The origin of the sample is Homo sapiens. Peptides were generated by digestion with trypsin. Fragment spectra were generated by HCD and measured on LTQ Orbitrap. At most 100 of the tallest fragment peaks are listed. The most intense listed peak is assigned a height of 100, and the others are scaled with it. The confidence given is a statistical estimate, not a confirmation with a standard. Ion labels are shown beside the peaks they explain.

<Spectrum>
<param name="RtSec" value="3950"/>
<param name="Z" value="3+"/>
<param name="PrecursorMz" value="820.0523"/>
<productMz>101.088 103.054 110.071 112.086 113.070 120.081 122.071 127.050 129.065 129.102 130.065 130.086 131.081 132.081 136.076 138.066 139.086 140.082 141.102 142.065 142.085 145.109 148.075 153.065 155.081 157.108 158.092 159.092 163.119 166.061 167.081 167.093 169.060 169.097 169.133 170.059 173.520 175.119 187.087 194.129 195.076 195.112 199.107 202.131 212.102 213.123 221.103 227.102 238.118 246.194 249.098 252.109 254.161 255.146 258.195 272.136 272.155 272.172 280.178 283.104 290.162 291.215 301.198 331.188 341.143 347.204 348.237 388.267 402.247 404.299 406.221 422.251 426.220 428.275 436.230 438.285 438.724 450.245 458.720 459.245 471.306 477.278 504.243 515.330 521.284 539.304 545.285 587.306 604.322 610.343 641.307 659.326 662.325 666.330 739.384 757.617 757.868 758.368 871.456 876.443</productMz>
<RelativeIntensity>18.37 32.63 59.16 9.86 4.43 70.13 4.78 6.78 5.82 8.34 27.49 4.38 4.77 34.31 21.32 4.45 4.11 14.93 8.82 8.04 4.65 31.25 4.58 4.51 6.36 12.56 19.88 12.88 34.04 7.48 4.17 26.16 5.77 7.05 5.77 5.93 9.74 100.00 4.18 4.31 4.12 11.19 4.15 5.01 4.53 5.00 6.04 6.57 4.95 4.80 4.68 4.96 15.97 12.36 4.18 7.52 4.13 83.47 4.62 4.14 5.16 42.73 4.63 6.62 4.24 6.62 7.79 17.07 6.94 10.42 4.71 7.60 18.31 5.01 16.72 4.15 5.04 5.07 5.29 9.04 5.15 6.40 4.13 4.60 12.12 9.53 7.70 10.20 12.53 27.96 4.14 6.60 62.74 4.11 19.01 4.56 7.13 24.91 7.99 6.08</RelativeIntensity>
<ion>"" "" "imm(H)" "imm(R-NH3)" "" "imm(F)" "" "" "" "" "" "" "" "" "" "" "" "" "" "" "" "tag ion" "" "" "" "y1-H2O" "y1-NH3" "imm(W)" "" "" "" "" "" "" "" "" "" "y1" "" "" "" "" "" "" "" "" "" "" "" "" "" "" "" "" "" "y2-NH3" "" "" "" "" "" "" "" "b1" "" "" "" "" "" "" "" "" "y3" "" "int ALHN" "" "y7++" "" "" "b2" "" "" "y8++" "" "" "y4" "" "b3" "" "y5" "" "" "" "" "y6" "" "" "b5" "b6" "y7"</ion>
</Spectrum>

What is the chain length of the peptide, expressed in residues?
19 residues.

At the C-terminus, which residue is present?
Arginine, symbol R.

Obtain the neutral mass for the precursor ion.
2457.135 Da, found by subtracting 1.00728 from the m/z and multiplying the difference by 3.

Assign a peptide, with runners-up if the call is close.
(itraq4)-WQQGNIFSC(cam)SVMHEALHNR - near certain

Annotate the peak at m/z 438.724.
The peak at m/z 438.724 is the ion y7++, which here means the last 7 residues (HEALHNR), charge 2+.